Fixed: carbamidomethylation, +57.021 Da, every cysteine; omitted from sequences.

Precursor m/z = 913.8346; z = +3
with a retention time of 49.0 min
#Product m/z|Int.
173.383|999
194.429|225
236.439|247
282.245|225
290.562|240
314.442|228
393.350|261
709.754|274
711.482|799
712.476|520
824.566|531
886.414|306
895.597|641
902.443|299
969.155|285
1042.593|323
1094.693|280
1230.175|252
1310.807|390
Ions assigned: [(711.482, "y6"), (824.566, "y7 +L"), (895.597, "y8 +A"), (1094.693, "y10 +AQ"), (902.443, "b8")]
Proposed peptides:
- SSQQVLMQAGVGMLSQAQALPQLILK | 60%
Observed mass: 2738.482 Da

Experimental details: The sample was taken from Ferrimicrobium acidiphilum DSM 19497. Sample details: strain: DSM 19497; material: cells. The digest was prepared with trypsin. Acquisition: HCD on Orbitrap Fusion.